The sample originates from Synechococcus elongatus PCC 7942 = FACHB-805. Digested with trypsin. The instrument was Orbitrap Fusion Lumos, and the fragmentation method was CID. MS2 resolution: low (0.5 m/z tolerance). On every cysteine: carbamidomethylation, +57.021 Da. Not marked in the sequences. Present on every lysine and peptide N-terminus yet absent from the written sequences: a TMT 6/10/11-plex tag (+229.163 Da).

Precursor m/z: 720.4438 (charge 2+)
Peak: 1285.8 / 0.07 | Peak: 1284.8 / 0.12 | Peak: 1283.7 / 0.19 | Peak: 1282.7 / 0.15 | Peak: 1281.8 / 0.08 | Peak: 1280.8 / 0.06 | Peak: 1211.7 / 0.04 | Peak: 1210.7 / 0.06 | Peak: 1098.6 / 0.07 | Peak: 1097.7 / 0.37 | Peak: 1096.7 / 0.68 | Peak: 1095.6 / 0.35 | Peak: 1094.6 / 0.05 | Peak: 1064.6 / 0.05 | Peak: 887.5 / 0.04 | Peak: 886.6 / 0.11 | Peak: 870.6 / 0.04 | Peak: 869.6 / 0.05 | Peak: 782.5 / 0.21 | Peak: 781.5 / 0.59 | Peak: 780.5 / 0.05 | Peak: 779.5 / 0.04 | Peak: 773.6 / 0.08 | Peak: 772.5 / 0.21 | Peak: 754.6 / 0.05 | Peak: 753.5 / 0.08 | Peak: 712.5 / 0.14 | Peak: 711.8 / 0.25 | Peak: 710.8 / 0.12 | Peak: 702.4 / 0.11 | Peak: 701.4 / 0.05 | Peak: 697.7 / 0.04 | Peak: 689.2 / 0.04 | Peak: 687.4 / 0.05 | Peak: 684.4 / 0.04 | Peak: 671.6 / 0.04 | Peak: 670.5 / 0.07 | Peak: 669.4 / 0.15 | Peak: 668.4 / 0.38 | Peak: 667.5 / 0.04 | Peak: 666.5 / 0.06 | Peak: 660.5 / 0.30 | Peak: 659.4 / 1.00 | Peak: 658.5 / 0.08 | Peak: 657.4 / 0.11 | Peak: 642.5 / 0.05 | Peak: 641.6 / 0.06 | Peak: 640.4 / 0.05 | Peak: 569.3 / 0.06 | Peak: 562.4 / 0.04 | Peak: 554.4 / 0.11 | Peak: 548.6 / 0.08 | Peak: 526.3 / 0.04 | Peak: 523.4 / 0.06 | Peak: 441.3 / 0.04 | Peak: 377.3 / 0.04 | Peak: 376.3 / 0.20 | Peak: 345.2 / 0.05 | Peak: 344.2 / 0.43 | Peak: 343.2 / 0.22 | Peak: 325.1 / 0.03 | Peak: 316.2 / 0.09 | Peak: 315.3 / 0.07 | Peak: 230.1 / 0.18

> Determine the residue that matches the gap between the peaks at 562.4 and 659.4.
Measured gap 97.0 versus residue mass 97.1: a match to proline (P).

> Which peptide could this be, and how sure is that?
NPLNLPWK
Match confidence: 99%

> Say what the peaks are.
316.2 [a1]; 344.2 [b1]; 376.3 [y1]; 377.3 [y1 isotope]; 441.3 [b2]; 526.3 [a3]; 554.4 [b3]; 562.4 [y2]; 640.4 [a4]; 659.4 [y3]; 660.5 [y3 isotope]; 668.4 [b4]; 669.4 [b4 isotope]; 711.8 [precursor-H2O^2]; 753.5 [a5]; 772.5 [y4]; 773.6 [y4 isotope]; 781.5 [b5]; 782.5 [b5 isotope]; 886.6 [y5]; 887.5 [y5 isotope]; 1064.6 [b7]; 1096.7 [y7]; 1097.7 [y7 isotope]

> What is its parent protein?
Glyceraldehyde-3-phosphate dehydrogenase (gap2, Q9R6W2), residues 81 to 88; it is shared, with other genes numbering 1.

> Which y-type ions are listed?
y1, y2, y3, y4, y5 and y7.

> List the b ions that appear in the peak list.
b1, b2, b3, b4, b5 and b7.

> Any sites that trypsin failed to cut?
No missed sites.